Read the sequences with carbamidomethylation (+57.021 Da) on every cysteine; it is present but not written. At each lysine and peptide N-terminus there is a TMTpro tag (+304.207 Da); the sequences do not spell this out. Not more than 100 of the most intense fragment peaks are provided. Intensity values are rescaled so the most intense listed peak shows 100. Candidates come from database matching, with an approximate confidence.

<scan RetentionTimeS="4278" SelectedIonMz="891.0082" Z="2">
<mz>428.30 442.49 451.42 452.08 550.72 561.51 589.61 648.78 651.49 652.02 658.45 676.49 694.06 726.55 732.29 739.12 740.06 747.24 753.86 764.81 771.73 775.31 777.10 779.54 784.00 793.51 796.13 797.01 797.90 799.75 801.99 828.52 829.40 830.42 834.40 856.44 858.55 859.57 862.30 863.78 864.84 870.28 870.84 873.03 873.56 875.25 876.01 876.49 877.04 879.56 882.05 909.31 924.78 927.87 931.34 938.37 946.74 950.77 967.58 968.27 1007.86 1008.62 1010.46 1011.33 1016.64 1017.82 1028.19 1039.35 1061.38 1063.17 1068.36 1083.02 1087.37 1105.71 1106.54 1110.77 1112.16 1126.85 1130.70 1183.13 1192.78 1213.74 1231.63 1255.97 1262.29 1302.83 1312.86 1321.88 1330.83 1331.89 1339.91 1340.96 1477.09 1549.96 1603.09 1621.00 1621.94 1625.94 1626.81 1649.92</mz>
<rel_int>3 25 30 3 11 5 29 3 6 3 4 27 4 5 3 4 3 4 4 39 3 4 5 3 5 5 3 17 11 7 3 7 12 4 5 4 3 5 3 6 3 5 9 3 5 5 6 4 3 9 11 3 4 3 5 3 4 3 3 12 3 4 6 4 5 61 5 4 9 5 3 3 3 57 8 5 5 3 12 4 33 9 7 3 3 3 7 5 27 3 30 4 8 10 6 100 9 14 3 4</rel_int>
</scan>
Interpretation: HFSPEDLTVK
Conf.: near certain
Mods: only the fixed ones | Elemental formula: C69[13C]14H131N15[15N]4O23 | Monoisotopic mass: 1780.0016 Da | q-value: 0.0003 | Source protein: Alpha-crystallin A chain (Cryaa, P24622) | Protein positions: 102-111 | Taxon: Mus musculus | Measured neutral mass: 1780.002 Da | Residues the ladder does not order: none
Ion assignments: 1017.82 b6, 1105.71 y7, 764.81 y4, 1192.78 y8, 451.42 y1, 1339.91 y9, 589.61 b2, 676.49 b3, 1330.83 b9, 442.49 b1, 1130.70 b7, 550.72 y2, 882.05 prec-H2O++, 879.56 y5, 1213.74 b8-H2O, 1106.54 y7 M+1, 1312.86 b9-H2O, 1231.63 b8, 651.49 y3, 561.51 a2, 1321.88 y9-H2O, 658.45 b3-H2O, 1008.62 y6, 1340.96 y9 M+1, 1331.89 b9 M+1

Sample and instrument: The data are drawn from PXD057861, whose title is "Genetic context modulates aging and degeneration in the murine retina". Sample: Mus musculus. The peptides result from digestion with trypsin. The spectra come from Orbitrap Eclipse, and fragmentation was by CID. Fragment tolerance: 0.5 m/z.